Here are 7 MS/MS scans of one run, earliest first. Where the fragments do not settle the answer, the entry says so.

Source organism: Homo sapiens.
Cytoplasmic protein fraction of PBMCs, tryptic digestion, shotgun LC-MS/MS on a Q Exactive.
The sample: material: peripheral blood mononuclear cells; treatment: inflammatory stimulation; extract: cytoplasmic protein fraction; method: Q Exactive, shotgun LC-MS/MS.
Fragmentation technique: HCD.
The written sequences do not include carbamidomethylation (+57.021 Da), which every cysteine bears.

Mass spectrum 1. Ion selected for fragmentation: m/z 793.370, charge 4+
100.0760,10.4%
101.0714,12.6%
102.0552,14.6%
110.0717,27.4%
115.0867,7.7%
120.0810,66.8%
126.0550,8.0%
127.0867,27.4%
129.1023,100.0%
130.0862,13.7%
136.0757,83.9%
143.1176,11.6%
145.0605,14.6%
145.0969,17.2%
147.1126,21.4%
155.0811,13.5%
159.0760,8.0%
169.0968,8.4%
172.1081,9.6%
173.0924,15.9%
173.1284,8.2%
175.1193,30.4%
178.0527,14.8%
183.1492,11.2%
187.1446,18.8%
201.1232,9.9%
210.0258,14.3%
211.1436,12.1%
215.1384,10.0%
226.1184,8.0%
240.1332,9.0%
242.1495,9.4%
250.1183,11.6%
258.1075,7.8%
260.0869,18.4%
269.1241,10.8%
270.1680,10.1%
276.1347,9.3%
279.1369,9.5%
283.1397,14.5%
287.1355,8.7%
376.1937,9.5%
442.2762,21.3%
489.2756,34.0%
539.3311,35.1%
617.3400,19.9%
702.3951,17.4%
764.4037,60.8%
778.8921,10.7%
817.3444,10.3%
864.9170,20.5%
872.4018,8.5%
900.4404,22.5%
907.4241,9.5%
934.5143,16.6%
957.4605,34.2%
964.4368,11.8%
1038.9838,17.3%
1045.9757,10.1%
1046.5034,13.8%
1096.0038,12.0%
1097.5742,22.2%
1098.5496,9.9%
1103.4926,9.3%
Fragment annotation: [(175.1193, "y1"), (376.1937, "y3"), (489.2756, "y4"), (617.3400, "y5"), (764.4037, "y6"), (934.5143, "y8"), (1097.5742, "y9"), (778.8921, "y13 2+"), (864.9170, "y15 2+"), (900.4404, "y16 2+"), (957.4605, "y17 2+"), (1038.9838, "y18 2+"), (1096.0038, "y19 2+"), (102.0552, "a1"), (145.0605, "int. SG"), (145.0969, "int. AT-CO"), (155.0811, "int. AT-H2O"), (173.0924, "int. AT"), (242.1495, "int. QI"), (269.1241, "int. ATN-H2O"), (276.1347, "int. FQ"), (287.1355, "int. ATN"), (101.0714, "imm Q"), (120.0810, "imm F"), (136.0757, "imm Y")]
Peptide call: ESGYNTRATNYNAGDRSTDYGIFQINSR - probable, 90%
Formula: C133H200N42O49
Explained intensity: 50%
Source protein: Lysozyme C (LYZ, P61626)
Precursor neutral mass: 3169.451 Da

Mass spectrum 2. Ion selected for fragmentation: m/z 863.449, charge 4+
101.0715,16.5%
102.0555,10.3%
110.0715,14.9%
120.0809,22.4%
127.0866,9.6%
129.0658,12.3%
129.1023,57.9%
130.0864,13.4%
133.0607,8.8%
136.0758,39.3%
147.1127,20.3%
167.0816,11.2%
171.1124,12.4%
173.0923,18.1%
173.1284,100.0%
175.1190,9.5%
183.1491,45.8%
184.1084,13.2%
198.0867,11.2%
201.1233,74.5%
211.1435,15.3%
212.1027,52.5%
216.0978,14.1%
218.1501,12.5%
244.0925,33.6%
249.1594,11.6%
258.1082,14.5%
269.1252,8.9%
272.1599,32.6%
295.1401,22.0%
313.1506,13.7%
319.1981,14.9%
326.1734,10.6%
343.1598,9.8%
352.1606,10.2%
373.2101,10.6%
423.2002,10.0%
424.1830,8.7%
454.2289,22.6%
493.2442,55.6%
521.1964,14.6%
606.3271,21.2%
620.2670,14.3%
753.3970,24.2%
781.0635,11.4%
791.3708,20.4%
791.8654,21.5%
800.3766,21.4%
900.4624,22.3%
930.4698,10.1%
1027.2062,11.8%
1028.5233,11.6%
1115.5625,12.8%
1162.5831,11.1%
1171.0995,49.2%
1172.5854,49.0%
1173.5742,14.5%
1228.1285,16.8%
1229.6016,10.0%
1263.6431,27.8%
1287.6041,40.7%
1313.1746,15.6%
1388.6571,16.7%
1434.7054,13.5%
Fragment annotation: [(1171.0995, "y21 2+"), (781.0635, "y21 3+"), (1228.1285, "y22 2+"), (1263.6431, "y23 2+"), (1313.1746, "y24 2+"), (201.1233, "b2"), (272.1599, "b3"), (373.2101, "b4"), (258.1082, "y2-H2O"), (1162.5831, "y21-NH3 2+"), (173.1284, "a2"), (101.0715, "imm Q"), (102.0555, "imm E"), (120.0809, "imm F")]
Peptide call: TVATPLNQVANPNSAIFGGARPREEVVQKEQE via the M+1 peak - unlikely, 30%; TVATPLN[Deamidated]QVANPNSAIFGGARPREEVVQKEQE - unlikely, 20%; TVATPLNQ[Deamidated]VANPNSAIFGGARPREEVVQKEQE - unlikely, 10%
Precursor neutral mass: 3449.767 Da (M+1 peak)

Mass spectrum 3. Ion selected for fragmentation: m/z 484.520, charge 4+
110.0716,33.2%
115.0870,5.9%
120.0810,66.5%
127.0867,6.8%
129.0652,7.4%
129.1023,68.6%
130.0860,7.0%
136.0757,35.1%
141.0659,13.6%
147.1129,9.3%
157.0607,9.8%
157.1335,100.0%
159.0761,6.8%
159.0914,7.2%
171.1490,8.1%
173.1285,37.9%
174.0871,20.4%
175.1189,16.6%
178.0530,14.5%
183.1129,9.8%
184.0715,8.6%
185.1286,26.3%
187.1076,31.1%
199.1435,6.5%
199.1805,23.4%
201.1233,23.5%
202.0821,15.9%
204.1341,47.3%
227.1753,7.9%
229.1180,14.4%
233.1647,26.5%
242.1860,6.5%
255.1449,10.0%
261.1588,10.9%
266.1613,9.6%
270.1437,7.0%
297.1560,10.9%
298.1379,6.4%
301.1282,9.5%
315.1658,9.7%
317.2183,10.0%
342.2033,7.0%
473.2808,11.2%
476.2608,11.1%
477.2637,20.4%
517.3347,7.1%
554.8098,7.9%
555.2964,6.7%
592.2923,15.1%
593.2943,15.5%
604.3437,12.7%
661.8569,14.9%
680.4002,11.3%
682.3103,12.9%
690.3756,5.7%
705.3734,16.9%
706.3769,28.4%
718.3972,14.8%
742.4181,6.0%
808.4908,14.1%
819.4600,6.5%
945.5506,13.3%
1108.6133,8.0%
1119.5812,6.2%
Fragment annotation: [(204.1341, "y2"), (317.2183, "y3"), (517.3347, "y5"), (680.4002, "y6"), (808.4908, "y7"), (945.5506, "y8"), (473.2808, "y8 2+"), (1108.6133, "y9"), (554.8098, "y9 2+"), (604.3437, "y10 2+"), (661.8569, "y11 2+"), (718.3972, "y12 2+"), (185.1286, "b2"), (187.1076, "y2-NH3"), (157.1335, "a2"), (342.2033, "int. IID"), (110.0716, "imm H"), (136.0757, "imm Y")]
Peptide call: ALN[Deamidated]SIIDVYHKYSLIKG - confident, 98%
Formula: C90H143N21O26
Explained intensity: 38%
Source protein: Protein S100-A8 (S100A8, P05109)
Precursor neutral mass: 1934.051 Da

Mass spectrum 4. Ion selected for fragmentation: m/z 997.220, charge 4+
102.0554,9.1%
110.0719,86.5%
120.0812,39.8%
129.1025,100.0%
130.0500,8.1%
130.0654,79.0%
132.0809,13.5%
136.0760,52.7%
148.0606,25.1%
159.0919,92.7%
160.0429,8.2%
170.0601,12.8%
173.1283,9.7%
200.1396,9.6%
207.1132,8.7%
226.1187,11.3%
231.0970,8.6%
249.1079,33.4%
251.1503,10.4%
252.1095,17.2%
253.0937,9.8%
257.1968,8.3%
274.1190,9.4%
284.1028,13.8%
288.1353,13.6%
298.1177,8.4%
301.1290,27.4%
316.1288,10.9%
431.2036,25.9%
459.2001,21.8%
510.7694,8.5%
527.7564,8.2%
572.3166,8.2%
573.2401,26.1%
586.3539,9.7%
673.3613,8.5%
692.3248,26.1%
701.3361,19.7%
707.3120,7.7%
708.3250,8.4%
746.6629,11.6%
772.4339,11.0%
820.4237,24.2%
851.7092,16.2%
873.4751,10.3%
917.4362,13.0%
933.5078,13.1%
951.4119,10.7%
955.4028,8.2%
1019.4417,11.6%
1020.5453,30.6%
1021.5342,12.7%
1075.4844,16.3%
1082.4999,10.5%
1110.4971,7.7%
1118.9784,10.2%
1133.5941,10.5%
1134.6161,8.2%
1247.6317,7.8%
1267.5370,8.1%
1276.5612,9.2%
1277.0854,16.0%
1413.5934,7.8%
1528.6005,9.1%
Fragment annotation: [(148.0606, "y1"), (249.1079, "y2"), (692.3248, "y5"), (820.4237, "y6"), (933.5078, "y7"), (1020.5453, "y8"), (510.7694, "y8 2+"), (459.2001, "b4"), (573.2401, "b5"), (701.3361, "b6"), (1082.4999, "b9"), (1413.5934, "b12"), (707.3120, "b12 2+"), (1075.4844, "b18 2+"), (1118.9784, "b19 2+"), (1276.5612, "b21 2+"), (951.4119, "b23 3+"), (130.0500, "y1-H2O"), (231.0970, "y2-H2O"), (917.4362, "b8-H2O"), (1110.4971, "b19-NH3 2+"), (1267.5370, "b21-H2O 2+"), (431.2036, "a4"), (251.1503, "int. HL"), (252.1095, "int. HN"), (253.0937, "int. DH"), (257.1968, "int. KK"), (274.1190, "int. SW"), (288.1353, "int. WT"), (298.1177, "int. WE-H2O"), (301.1290, "int. YH"), (316.1288, "int. WE"), (572.3166, "int. KKEW"), (102.0554, "imm E"), (110.0719, "imm H"), (120.0812, "imm F"), (136.0760, "imm Y"), (159.0919, "imm W")]
Peptide call: GTYHNKSFFTDDDKQDHLSWEWNLSIKKEWTE via the M+1 peak - probable, 90%
Formula: C181H254N46O57
Explained intensity: 64%
Source protein: Rho GDP-dissociation inhibitor 2 (ARHGDIB, P52566)
Precursor neutral mass: 3984.851 Da (M+1 peak)

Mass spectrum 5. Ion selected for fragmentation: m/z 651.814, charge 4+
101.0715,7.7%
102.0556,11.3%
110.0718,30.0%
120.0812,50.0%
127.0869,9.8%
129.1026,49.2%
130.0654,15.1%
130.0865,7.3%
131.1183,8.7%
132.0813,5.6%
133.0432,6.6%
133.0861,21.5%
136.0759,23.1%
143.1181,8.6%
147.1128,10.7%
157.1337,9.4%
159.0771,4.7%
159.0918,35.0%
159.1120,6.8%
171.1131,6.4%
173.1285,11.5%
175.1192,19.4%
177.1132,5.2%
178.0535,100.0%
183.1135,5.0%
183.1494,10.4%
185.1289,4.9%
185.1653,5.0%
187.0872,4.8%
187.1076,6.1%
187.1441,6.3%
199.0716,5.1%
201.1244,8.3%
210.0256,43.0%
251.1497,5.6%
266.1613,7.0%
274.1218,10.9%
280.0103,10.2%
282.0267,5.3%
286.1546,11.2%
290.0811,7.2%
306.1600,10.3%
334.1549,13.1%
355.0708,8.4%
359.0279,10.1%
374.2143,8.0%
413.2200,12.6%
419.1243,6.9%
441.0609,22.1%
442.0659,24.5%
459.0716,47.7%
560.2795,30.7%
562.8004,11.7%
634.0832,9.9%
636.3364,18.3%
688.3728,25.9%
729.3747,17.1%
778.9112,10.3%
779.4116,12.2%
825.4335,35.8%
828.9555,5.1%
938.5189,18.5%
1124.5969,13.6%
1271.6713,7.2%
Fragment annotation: [(175.1192, "y1"), (374.2143, "y3"), (560.2795, "y5"), (688.3728, "y6"), (825.4335, "y7"), (413.2200, "y7 2+"), (938.5189, "y8"), (1124.5969, "y9"), (562.8004, "y9 2+"), (1271.6713, "y10"), (636.3364, "y10 2+"), (729.3747, "y11 2+"), (778.9112, "y12 2+"), (274.1218, "b2"), (286.1546, "y2-NH3"), (419.1243, "int. CEE"), (101.0715, "imm Q"), (102.0556, "imm E"), (110.0718, "imm H"), (120.0812, "imm F"), (133.0432, "imm C(cam)"), (159.0918, "imm W"), (779.4116, "y12 2+ M+1")]
Peptide call: ICEEDNTSVVWFWLHKGEAQR - confident, 99%
Formula: C116H170N32O35S
Explained intensity: 41%
Source protein: Cytochrome c oxidase subunit 5B, mitochondrial (COX5B, P10606)
Precursor neutral mass: 2603.227 Da

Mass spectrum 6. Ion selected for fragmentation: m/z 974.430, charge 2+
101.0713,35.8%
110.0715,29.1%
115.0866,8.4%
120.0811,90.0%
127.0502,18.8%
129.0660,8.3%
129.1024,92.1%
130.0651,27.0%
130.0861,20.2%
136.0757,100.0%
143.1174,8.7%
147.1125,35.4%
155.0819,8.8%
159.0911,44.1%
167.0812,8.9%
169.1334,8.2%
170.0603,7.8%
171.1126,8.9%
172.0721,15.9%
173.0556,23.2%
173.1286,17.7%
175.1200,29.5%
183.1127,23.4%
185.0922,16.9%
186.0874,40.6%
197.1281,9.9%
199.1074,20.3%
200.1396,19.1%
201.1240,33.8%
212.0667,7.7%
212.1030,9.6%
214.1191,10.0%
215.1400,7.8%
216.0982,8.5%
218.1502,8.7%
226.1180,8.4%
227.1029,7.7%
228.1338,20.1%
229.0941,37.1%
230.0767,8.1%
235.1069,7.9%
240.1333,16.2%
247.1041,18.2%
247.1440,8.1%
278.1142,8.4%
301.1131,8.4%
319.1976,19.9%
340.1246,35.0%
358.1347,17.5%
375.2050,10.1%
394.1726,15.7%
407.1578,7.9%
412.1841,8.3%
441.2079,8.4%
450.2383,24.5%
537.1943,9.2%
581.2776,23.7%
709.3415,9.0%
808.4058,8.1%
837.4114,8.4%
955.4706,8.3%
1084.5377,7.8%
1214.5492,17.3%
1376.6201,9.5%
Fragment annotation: [(147.1125, "y1"), (218.1502, "y2"), (319.1976, "y3"), (450.2383, "y4"), (581.2776, "y5"), (709.3415, "y6"), (808.4058, "y7"), (955.4706, "y8"), (1376.6201, "y11"), (173.0556, "b2"), (230.0767, "b3"), (358.1347, "b4"), (129.1024, "y1-H2O"), (130.0861, "y1-NH3"), (200.1396, "y2-H2O"), (201.1240, "y2-NH3"), (212.0667, "b3-H2O"), (340.1246, "b4-H2O"), (301.1131, "int. DGQ"), (375.2050, "int. FVQ"), (101.0713, "imm Q"), (120.0811, "imm F"), (136.0757, "imm Y")]
Peptide call: GDGQVN[Deamidated]YEEFVQMMTAK - probable, 85%; GDGQVNYEEFVQMMTAK via the M+1 peak - unlikely, 10%
The extra dalton could be deamidation or an isotope peak.
Formula: C83H126N20O30S2
Explained intensity: 51%
Precursor neutral mass: 1946.845 Da

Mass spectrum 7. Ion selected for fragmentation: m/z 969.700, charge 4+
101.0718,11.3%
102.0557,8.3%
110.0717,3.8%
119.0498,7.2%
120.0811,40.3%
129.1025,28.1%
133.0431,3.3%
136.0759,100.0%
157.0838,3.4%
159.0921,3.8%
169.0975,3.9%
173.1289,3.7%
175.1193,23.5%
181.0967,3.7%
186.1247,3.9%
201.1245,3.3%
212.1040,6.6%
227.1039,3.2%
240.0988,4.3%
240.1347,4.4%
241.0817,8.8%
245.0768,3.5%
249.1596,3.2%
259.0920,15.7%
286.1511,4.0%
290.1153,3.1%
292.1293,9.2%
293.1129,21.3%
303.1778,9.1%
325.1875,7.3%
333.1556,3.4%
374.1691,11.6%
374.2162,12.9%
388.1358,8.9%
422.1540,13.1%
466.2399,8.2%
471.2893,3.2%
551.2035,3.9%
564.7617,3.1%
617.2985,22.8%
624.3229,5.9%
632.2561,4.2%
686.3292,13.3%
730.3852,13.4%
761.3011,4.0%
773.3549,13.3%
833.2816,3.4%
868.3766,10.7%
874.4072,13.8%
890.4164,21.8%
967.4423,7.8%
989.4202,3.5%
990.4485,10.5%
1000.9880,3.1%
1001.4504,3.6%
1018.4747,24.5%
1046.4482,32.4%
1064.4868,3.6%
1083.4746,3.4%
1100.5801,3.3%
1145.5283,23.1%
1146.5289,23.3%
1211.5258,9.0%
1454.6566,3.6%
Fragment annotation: [(175.1193, "y1"), (303.1778, "y2"), (374.2162, "y3"), (617.2985, "y5"), (730.3852, "y6"), (890.4164, "y7"), (1018.4747, "y8"), (1146.5289, "y9"), (1145.5283, "y19 2+"), (169.0975, "b2"), (868.3766, "b11"), (967.4423, "b12"), (1211.5258, "b14"), (286.1511, "y2-NH3"), (1001.4504, "y8-NH3"), (564.7617, "y9-H2O 2+"), (245.0768, "int. DE"), (292.1293, "int. YQ"), (101.0718, "imm Q"), (102.0557, "imm E"), (120.0811, "imm F"), (133.0431, "imm C(cam)"), (136.0759, "imm Y")]
Peptide call: APGPASGGSGEVDELFDVKN[Deamidated]AFYIGSYQQCINEAQR - possible, 60%; APGPASGGSGEVDELFDVKNAFYIGSYQQCINEAQR via the M+1 peak - unlikely, 20%; APGPASGGSGEVDELFDVKNAFYIGSYQ[Deamidated]QCINEAQR - unlikely, 10%
Source protein: Coatomer subunit epsilon (COPE, O14579)
Precursor neutral mass: 3874.771 Da